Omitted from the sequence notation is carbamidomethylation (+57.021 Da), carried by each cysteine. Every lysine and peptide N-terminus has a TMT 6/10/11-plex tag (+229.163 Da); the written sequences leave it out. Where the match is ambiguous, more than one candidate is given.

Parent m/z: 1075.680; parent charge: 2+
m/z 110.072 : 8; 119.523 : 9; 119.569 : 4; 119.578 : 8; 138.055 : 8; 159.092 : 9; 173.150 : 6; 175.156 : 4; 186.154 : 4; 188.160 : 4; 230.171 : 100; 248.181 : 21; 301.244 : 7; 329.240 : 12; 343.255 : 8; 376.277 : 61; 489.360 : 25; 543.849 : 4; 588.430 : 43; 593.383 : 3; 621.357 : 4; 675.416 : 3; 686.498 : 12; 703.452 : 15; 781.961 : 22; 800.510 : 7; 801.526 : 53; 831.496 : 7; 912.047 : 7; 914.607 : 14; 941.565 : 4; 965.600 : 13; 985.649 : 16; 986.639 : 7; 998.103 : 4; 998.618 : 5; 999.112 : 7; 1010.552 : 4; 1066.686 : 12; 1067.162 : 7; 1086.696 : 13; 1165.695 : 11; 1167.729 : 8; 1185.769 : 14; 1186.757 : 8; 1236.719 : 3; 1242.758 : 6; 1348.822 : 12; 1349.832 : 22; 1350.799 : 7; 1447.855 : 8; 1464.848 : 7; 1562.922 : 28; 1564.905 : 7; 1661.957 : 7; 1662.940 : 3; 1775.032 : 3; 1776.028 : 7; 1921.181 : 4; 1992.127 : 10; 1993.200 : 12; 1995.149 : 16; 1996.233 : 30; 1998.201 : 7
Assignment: VKDLATVYVDVLK
Assignment confidence: firm, 99%
Elemental formula: C92[13C]12H175N18[15N]3O26 | Protein: Apolipoprotein A-I (APOA1, P02647) | Neutral mass: 2149.345 Da | Order not fixed by the main ion series: none
Ion assignments:
230.171: intact tag
376.277: y1
801.526: b3
588.430: y3
1562.922: b10
489.360: y2
781.961: b10^2
1349.832: y10
985.649: b5
703.452: y4
1185.769: b7
914.607: b4
965.600: y6
1086.696: b6
1066.686: precursor-18^2
1348.822: b8
329.240: b1
686.498: b2
1165.695: y8
301.244: a1
1464.848: y11
831.496: b11^2
1067.162: precursor-17^2
543.849: b6^2
593.383: b7^2
675.416: y10^2

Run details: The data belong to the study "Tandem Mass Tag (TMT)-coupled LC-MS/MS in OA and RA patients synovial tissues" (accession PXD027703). organism=Homo sapiens. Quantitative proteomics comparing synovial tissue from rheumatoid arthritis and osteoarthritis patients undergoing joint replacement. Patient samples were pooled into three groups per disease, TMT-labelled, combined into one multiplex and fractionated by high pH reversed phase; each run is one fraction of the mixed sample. Sample details: run type: fraction series; material: synovial tissue; mixed groups: rheumatoid arthritis pools and osteoarthritis pools; extract: high pH reversed-phase peptide fraction. The peptides come from proteins digested with trypsin. The mass spectrometer used was Q Exactive, with HCD as the fragmentation method.